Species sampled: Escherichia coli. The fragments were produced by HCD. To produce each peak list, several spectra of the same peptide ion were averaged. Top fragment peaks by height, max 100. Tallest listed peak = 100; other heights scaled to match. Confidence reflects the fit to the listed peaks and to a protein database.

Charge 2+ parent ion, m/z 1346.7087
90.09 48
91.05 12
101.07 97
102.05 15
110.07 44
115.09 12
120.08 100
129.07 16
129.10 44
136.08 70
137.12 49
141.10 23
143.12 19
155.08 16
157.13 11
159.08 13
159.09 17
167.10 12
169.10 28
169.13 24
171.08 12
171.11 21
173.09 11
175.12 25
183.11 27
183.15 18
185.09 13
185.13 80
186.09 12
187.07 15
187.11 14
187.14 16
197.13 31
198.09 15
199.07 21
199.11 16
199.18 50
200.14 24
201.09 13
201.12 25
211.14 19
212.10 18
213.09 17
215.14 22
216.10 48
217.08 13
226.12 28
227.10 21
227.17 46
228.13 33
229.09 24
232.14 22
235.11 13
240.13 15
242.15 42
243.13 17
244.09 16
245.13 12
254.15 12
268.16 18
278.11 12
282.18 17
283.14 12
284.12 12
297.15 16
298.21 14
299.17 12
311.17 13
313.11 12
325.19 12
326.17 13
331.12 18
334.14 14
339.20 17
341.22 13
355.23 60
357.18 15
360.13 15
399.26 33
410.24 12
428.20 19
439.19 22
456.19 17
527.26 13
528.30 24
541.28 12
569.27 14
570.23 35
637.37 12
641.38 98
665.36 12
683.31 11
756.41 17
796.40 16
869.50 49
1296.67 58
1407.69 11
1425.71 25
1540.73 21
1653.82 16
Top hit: LLQVGGNMLLLDEPTNDLDIETLR(+10.01) (99%)
Formula: C110[13C]6H196N26[15N]4O40S
Calculated mass: 2691.4029 Da
Backbone bonds with an ion: 13 of 23
From protein: Energy-dependent translational throttle protein EttA (ettA, P0A9W3)
Residues whose order the peaks leave open: V4-L10, P14-D17
Explained peaks: 185.13 -> y(1); 298.21 -> y(2); 399.26 -> y(3); 528.30 -> y(4); 641.38 -> y(5); 756.41 -> y(6); 869.50 -> y(7); 1296.67 -> y(11); 1425.71 -> y(12); 1540.73 -> y(13); 1653.82 -> y(14); 227.17 -> b(2); 355.23 -> b(3); 1407.69 -> y(12)-H2O; 665.36 -> b(7)-NH3; 796.40 -> b(8)-NH3; 199.18 -> a(2); 229.09 -> int(GGN); 313.11 -> int(TND-H2O); 331.12 -> int(TND); 341.22 -> int(LQV); 360.13 -> int(GGNM); 101.07 -> Imm-Q; 102.05 -> Imm-E